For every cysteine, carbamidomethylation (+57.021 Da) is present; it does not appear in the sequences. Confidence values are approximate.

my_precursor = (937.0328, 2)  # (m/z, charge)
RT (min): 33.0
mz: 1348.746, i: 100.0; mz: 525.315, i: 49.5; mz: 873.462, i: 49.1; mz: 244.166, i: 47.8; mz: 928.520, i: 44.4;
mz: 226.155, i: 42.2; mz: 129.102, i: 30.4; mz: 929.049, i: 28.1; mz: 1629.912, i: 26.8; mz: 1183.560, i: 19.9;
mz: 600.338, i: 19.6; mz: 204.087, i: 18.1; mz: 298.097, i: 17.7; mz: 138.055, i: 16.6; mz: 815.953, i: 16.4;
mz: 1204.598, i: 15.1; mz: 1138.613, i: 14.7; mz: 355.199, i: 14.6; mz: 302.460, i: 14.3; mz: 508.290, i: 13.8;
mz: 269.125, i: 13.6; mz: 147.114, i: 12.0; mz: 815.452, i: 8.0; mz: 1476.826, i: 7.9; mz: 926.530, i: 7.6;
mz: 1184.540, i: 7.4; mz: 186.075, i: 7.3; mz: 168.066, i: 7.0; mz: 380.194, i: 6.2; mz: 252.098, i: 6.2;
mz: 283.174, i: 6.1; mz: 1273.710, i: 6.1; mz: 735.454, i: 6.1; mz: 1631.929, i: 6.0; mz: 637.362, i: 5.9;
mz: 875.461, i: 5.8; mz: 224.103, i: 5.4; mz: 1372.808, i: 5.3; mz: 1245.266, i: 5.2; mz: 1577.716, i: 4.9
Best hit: NGPKKPLPDNVIVQEPK (high)
Theoretical neutral mass: 1872.0469 Da
Precursor error: +2.2 ppm
Matched intensity: 67%
Backbone bonds with an ion: 9 of 16
Protein: 40S ribosomal protein S3 (100114225, A0A7M7GAL4)
Residues: 199-215
Protein's organism: Nasonia vitripennis
Observed mass: 1872.051 Da
Residues the ladder does not order: N1-P3, P6-L7, P8-D9, N10-I12, Q14-E15
Peak annotations:
mz: 1348.746, i: 100.0, ion: y(12); mz: 525.315, i: 49.5, ion: b(5); mz: 873.462, i: 49.1, ion: unknown; mz: 244.166, i: 47.8, ion: y(2); mz: 928.520, i: 44.4, ion: precursor-NH3^2+;
mz: 226.155, i: 42.2, ion: y(2)-H2O; mz: 129.102, i: 30.4, ion: y(1)-H2O; mz: 929.049, i: 28.1, ion: unknown; mz: 1629.912, i: 26.8, ion: b(15); mz: 1183.560, i: 19.9, ion: unknown;
mz: 600.338, i: 19.6, ion: y(5); mz: 204.087, i: 18.1, ion: unknown; mz: 298.097, i: 17.7, ion: unknown; mz: 138.055, i: 16.6, ion: unknown; mz: 815.953, i: 16.4, ion: unknown;
mz: 1204.598, i: 15.1, ion: unknown; mz: 1138.613, i: 14.7, ion: y(10); mz: 355.199, i: 14.6, ion: y(3)-H2O; mz: 302.460, i: 14.3, ion: unknown; mz: 508.290, i: 13.8, ion: b(5)-NH3;
mz: 269.125, i: 13.6, ion: b(3); mz: 147.114, i: 12.0, ion: y(1); mz: 815.452, i: 8.0, ion: b(15)^2+; mz: 1476.826, i: 7.9, ion: y(13); mz: 926.530, i: 7.6, ion: y(8);
mz: 1184.540, i: 7.4, ion: unknown; mz: 186.075, i: 7.3, ion: unknown; mz: 168.066, i: 7.0, ion: unknown; mz: 380.194, i: 6.2, ion: b(4)-NH3; mz: 252.098, i: 6.2, ion: b(3)-NH3;
mz: 283.174, i: 6.1, ion: int(GPK); mz: 1273.710, i: 6.1, ion: b(12); mz: 735.454, i: 6.1, ion: b(7); mz: 1631.929, i: 6.0, ion: unknown; mz: 637.362, i: 5.9, ion: b(12)^2+;
mz: 875.461, i: 5.8, ion: unknown; mz: 224.103, i: 5.4, ion: unknown; mz: 1372.808, i: 5.3, ion: b(13); mz: 1245.266, i: 5.2, ion: unknown; mz: 1577.716, i: 4.9, ion: unknown

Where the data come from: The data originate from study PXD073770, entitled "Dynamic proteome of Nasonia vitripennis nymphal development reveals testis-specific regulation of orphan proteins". Sample: Nasonia vitripennis. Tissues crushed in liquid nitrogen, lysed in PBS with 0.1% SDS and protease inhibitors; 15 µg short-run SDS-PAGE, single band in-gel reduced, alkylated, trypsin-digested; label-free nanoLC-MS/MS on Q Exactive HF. The peptides result from digestion with trypsin. What were the spectra measured on? Q Exactive HF.